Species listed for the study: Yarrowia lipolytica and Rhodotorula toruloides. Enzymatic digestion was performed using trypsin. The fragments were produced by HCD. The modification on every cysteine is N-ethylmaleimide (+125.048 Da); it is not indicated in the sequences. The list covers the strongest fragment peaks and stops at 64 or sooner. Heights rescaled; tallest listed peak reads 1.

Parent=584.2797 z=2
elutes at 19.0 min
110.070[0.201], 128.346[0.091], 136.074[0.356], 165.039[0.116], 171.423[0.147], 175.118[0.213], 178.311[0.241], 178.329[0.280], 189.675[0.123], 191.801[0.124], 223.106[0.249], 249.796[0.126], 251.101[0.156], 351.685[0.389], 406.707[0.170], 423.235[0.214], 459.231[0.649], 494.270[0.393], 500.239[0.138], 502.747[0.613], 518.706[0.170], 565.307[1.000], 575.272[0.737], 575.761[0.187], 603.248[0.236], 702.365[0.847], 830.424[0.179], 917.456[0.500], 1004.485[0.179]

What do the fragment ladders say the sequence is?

At charge 2+, a precursor m/z of 584.2797 gives a neutral mass of 1166.545 Da.

y series, read from the C-terminus, beginning at water plus a proton (19.018):
y1 175.118: +156.100 = R
y3 423.235: +248.117 = a gap, perhaps F + T
y4 494.270: +71.035 = A
y5 565.307: +71.037 = A
y6 702.365: +137.058 = H
y7 830.424: +128.059 = Q
y8 917.456: +87.032 = S
y9 1004.485: +87.029 = S
Delta (MH+ - last y): 163.07 = Y

With a proton (1.007) as the starting point, the b ladder from the N-terminus reads:
b2 251.101: +250.094 = a gap, perhaps S + Y
b(n) 603.248: +352.147 = a gap, left open

Combined: YSSQHAA[248.117 Da]R. These steps give only the mass of each gap.

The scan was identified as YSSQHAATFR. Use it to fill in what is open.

- TF: calculated 248.116, observed 248.117
Whole peptide: calculated 1166.547 Da, measured 1166.545.

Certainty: almost certain, 99%
Peak identities:
imm. H 110.07
imm. Y 136.07
y1 175.12
a2 223.11
b2 251.10
y6++ 351.69
y7-H2O++ 406.71
y3 423.24
y8++ 459.23
y4 494.27
y9++ 502.75
y5 565.31
precursor-H2O++ 575.27
precursor-NH3++ 575.76
b5 603.25
y6 702.37
y7 830.42
y8 917.46
y9 1004.49